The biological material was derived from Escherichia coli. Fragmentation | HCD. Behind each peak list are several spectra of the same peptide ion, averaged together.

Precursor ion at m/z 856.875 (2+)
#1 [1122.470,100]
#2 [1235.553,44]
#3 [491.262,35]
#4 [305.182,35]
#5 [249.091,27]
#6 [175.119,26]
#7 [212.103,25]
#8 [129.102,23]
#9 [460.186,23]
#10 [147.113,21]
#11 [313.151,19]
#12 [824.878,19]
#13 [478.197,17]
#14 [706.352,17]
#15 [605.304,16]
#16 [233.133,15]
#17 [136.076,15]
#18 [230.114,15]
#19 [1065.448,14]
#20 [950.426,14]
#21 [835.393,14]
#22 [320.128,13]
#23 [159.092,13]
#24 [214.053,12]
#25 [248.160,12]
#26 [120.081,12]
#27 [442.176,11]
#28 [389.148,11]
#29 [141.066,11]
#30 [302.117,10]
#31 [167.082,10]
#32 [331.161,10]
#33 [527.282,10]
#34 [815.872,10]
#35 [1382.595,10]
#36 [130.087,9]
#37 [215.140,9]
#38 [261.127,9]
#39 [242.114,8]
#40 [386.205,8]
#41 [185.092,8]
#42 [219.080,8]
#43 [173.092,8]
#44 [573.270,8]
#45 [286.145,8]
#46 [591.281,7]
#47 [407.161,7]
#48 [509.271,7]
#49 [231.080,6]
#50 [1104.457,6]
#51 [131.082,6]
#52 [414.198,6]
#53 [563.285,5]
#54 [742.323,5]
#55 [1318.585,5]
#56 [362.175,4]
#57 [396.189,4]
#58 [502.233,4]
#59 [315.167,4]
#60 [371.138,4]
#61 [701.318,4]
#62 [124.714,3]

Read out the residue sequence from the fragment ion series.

The precursor ion (m/z 856.875, charge 2+) has a neutral mass of 1711.735 Da.

The y-ion series, read from the C-terminus, with a start of 19.018 (water plus a proton):
y1 147.113: +128.095 = K
y2 248.160: +101.047 = T
y3 305.182: +57.022 = G
y4 491.262: +186.080 = W
y5 605.304: +114.042 = N
y6 706.352: +101.048 = T
y7 835.393: +129.041 = E
y8 950.426: +115.033 = D
y9 1065.448: +115.022 = D
y10 1122.470: +57.022 = G
y11 1235.553: +113.083 = L/I
y12 1382.595: +147.042 = M(+15.99)
Last y ion to whole peptide (MH+): 330.15 = residues not identified by this step

b series (read from the N-terminus; start 1.007, a proton):
b? 230.114: +229.107 = a gap consistent with Q + T
b? 331.161: +101.047 = T
b? 478.197: +147.036 = M(+15.99)
b? 591.281: +113.084 = L/I

Reading, N- to C-terminus: (229.107 Da)TM(+15.99)LGDDETNWGTK (unresolved stretches are given as masses). L is written for L/I.

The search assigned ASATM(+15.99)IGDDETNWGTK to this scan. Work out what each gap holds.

Gap 229.107 -> ASA (229.106)
Whole peptide: calculated 1711.736 Da, measured 1711.735.

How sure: high
Fragment matches: y_1 (147.11), y_2 (248.16), y_3 (305.18), y_4 (491.26), y_5 (605.30), y_6 (706.35), y_7 (835.39), y_8 (950.43), y_9 (1065.45), y_10 (1122.47), y_11 (1235.55), y_12 (1382.60), y_13(2+) (742.32), b_3 (230.11), b_4 (331.16), b_5 (478.20), b_6 (591.28), y_1-H2O (129.10), y_1-NH3 (130.09), y_10-H2O (1104.46), y_12-CH4SO (1318.59), b_2-H2O (141.07), b_3-H2O (212.10), b_4-H2O (313.15), b_5-CH4SO (414.20), b_5-H2O (460.19), b_6-CH4SO (527.28), b_6-H2O (573.27), a_2 (131.08), a_6 (563.29), parent-CH4SO(2+) (824.88), int(AT) (173.09), int(TM(+15.99)-H2O) (231.08), int(M(+15.99)I-CO) (233.13), int(TM(+15.99)) (249.09), int(M(+15.99)I) (261.13), int(IGD) (286.15), int(ATM(+15.99)-H2O) (302.12), int(ATM(+15.99)) (320.13), int(TM(+15.99)I) (362.18), int(SATM(+15.99)) (407.16), Imm-W (159.09)